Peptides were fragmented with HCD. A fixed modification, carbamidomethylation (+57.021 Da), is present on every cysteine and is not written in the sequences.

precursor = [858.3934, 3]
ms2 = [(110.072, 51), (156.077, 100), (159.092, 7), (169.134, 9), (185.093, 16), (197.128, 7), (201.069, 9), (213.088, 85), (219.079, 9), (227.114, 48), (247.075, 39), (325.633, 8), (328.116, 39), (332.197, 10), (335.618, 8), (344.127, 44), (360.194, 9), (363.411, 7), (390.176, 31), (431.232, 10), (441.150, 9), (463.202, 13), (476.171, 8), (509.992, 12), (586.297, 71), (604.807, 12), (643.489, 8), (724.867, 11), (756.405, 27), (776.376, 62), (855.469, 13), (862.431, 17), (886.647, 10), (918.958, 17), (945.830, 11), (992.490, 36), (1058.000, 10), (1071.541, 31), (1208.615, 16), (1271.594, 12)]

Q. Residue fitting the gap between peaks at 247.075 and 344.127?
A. Between the peaks lies a gap of 97.052, matching proline (P), for which the residue mass is 97.053.

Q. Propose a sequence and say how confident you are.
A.
1) MDPDMFNGSIAWHSEVGLPVYAH, very strong, 99%

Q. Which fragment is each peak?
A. 156.077 y1, 213.088 internal DP, 586.297 y5, 110.072 immonium H, 227.114 y2, 344.127 b3, 247.075 b2, 328.116 internal DPD, 992.490 y18 2+, 390.176 y3, 1071.541 y10, 756.405 y7, 918.958 y17 2+, 185.093 internal DP-CO, 1208.615 y11, 855.469 y8, 604.807 y11 2+, 431.232 internal PVYA, 1058.000 y19 2+, 219.079 a2, 360.194 internal PVY, 169.134 internal PV-CO, 197.128 internal PV, 159.092 immonium W

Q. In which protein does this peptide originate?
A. DDB1- and CUL4-associated factor 12-like protein 2 (DCAF12L2, Q5VW00), residues 222 to 244.